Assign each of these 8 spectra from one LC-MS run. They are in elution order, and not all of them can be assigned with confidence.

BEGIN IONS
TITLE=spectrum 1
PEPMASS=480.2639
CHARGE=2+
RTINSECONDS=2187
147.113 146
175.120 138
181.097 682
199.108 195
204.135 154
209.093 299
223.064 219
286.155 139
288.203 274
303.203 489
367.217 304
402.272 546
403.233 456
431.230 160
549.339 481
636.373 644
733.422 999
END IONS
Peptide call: EPPSFVK[Formyl]K
Certainty: strong, 85%
Explained peaks:
y1 +K	147.113
y2 +K[Formyl]	303.203
y3 +V	402.272
y4 +F	549.339
y5 +S	636.373
y6 +P	733.422
y6²⁺	367.217
b2-H2O	209.093
a2	199.108
int(FVK[Formyl])	403.233
int(PSFV)	431.230

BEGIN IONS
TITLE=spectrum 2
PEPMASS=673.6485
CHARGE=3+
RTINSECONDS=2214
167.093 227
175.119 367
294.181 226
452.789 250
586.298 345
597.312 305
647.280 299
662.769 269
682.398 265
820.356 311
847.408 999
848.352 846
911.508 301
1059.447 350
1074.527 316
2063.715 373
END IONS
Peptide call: RPDYDGGSPNLSYH[Carbamidomethyl]VER
Certainty: very weak, 30%
Alternatives: RPDYDGGSPNLSYHVE[Carbamidomethyl]R (very weak, 5%)
The fragments leave the site open.
Explained peaks (best match):
y1 +R	175.119
y4 +H[Carbamidomethyl]VE	597.312
y6 +SY	847.408
y8 +NL	1074.527
y9²⁺ +P	586.298
b5	647.280
b8 +GGS	848.352
b10 +PN	1059.447
a8	820.356

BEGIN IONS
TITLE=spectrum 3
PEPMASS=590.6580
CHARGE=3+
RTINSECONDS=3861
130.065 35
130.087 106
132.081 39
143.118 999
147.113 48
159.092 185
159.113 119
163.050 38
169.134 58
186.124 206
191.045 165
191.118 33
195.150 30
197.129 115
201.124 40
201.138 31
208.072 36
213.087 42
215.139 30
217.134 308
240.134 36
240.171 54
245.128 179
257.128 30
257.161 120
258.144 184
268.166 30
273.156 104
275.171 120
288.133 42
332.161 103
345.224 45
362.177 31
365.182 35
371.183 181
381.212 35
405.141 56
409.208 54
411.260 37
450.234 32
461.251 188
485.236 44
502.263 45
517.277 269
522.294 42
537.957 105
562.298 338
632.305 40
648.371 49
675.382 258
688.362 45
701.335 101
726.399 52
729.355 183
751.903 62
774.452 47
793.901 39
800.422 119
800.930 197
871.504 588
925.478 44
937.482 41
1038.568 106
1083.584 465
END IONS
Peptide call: [Carbamidomethyl]-IPFSGKPDPVITWQK
Certainty: moderate, 75%
Explained peaks:
y1 +K	147.113
y2 +Q	275.171
y3 +W	461.251
y4 +T	562.298
y5 +I	675.382
y6 +V	774.452
y7 +P	871.504
y9 +PD	1083.584
y13²⁺	751.903
b2 +[Carbamidomethyl]-IP	268.166
b4 +FS	502.263
b8²⁺	450.234
y1-NH3	130.087
y2-H2O	257.161
y2-NH3	258.144
a1	143.118
a2	240.171
int(PV-CO)	169.134
int(GK)	186.124
int(PV)	197.129
int(PD)	213.087
int(IT)	215.139
int(PF-CO)	217.134
int(PF)	245.128
int(SGK)	273.156
int(TW)	288.133
int(PFS)	332.161
int(PDPV)	409.208
int(PVIT)	411.260
int(PFSGK)	517.277
int(PDPVI)	522.294
immonium W	159.092

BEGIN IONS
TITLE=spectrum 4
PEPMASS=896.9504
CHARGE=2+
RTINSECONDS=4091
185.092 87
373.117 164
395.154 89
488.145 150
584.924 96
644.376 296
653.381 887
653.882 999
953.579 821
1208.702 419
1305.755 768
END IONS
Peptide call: DPC[Carbamidomethyl]DPPGTPEAIIVK[Formyl]R
Certainty: very weak, 35%
Explained peaks:
y8	953.579
y11 +PGT	1208.702
y12 +P	1305.755
y12²⁺	653.381
b3 +DPC[Carbamidomethyl]	373.117
b4 +D	488.145
y12-H2O²⁺	644.376
a2	185.092
y12²⁺ 13C	653.882

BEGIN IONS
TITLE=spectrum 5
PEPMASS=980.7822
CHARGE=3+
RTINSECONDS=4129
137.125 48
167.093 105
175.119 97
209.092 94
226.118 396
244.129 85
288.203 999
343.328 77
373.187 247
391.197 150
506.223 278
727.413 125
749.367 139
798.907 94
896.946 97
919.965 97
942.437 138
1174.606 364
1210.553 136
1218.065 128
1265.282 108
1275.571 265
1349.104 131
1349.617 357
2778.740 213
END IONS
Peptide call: DKFDSC[Carbamidomethyl]SFDLEVH[Carbamidomethyl]ESTGTTPNIDIR
Certainty: very weak, 30%
Alternatives: DKFDSC[Carbamidomethyl]SFDLEVHE[Carbamidomethyl]STGTTPNIDIR (very weak, 5%)
The fragments leave the site open.
Explained peaks (best match):
y1 +R	175.119
y2 +I	288.203
y6	727.413
y11	1174.606
y13²⁺ +H[Carbamidomethyl]E	749.367
y14²⁺ +V	798.907
y16²⁺ +LE	919.965
y21²⁺	1218.065
y22²⁺ +D	1275.571
y23²⁺ +F	1349.104
y24³⁺ +K	942.437
b2 +DK	244.129
b3 +F	391.197
b4 +D	506.223
b2-H2O	226.118
b3-H2O	373.187
y23²⁺ 13C	1349.617

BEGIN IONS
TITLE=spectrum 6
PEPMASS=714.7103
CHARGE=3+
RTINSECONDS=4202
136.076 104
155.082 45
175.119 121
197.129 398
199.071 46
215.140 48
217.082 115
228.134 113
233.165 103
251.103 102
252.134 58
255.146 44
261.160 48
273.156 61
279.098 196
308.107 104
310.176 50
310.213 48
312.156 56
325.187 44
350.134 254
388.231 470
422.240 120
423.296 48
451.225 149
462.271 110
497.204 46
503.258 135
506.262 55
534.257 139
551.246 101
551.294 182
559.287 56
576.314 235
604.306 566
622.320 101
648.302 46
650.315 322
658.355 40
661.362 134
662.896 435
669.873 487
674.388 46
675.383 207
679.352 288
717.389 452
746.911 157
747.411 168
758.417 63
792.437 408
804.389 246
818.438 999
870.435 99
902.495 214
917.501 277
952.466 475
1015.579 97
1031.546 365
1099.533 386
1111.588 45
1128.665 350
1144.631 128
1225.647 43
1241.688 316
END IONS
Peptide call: [Carbamidomethyl]-SKYDVPGPPLNVTITDVNR
Certainty: weak, 55%
Alternatives: SK[Carbamidomethyl]YDVPGPPLNVTITDVNR (very weak, 15%)
The fragments leave the site open.
Explained peaks (best match):
y1 +R	175.119
y3 +VN	388.231
y4 +D	503.258
y4²⁺	252.134
y5 +T	604.306
y6 +I	717.389
y7 +T	818.438
y8 +V	917.501
y9 +N	1031.546
y10 +L	1144.631
y11 +P	1241.688
y12²⁺ +P	669.873
y14²⁺ +PG	746.911
b2 +[Carbamidomethyl]-SK	273.156
b4 +YD	551.246
b5 +V	650.315
b7 +PG	804.389
b8²⁺ +P	451.225
b10 +PL	1111.588
y12-NH3²⁺	661.362
b2-H2O	255.146
a5	622.320
int(PG)	155.082
int(VP)	197.129
int(TD-H2O)	199.071
int(TI)	215.140
int(TD)	217.082
int(LN)	228.134
int(YD-CO)	251.103
int(YD)	279.098
int(DVP)	312.156
int(PLN)	325.187
int(PPLN)	422.240
int(PGPPL)	462.271
int(KYDV)	506.262
int(PGPPLN)	576.314
immonium Y	136.076
y14²⁺ 13C	747.411

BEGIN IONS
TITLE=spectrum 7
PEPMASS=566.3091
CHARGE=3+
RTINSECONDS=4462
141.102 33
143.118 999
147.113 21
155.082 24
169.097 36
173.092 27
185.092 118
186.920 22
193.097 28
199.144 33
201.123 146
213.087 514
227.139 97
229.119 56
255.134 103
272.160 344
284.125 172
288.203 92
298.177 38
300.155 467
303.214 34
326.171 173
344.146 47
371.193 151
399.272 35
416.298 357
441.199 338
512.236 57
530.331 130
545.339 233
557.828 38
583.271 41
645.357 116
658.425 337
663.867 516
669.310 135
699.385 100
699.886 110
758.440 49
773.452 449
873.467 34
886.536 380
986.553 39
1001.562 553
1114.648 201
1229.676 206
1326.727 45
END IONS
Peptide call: [Carbamidomethyl]-LEAPDIDLDLELRK
Certainty: moderate, 65%
Alternatives: LE[Carbamidomethyl]APDIDLDLELRK (very weak, 5%)
The fragments leave the site open.
Explained peaks (best match):
y1 +K	147.113
y2 +R	303.214
y3 +L	416.298
y4 +E	545.339
y5 +L	658.425
y6 +D	773.452
y7 +L	886.536
y8 +D	1001.562
y9 +I	1114.648
y9²⁺	557.828
y10 +D	1229.676
y11 +P	1326.727
y11²⁺	663.867
y12²⁺ +A	699.385
b2 +[Carbamidomethyl]-LE	300.155
b3 +A	371.193
b5 +PD	583.271
y3-NH3	399.272
a1	143.118
a2	272.160
int(AP-CO)	141.102
int(AP)	169.097
int(PD-CO)	185.092
int(DI-CO)	201.123
int(PD)	213.087
int(DI)	229.119
int(APD)	284.125
int(PDI)	326.171
int(DID)	344.146
int(PDID)	441.199
int(PDIDLD)	669.310
y12²⁺ 13C	699.886

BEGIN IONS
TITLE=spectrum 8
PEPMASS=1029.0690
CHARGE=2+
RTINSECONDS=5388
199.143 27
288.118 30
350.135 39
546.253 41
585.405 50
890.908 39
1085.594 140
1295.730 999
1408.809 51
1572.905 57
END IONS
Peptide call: VVTADYLPLGAEQDAIILR
Certainty: strong, 90%
Explained peaks:
y5	585.405
y10	1085.594
y12 +PL	1295.730
y13 +L	1408.809
b2 +VV	199.143
int(TAD)	288.118
int(ADY)	350.135

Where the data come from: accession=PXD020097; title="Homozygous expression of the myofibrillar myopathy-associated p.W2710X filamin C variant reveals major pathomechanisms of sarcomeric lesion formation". The material is from Mus musculus. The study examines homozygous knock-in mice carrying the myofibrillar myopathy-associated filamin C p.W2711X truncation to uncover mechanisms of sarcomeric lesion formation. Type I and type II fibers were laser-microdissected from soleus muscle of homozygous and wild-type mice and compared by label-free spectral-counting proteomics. Conditions of this sample: material: soleus muscle fiber sarcoplasm, laser-microdissected; extract: tryptic digest. Protease used: trypsin. What were the spectra measured on? Q Exactive.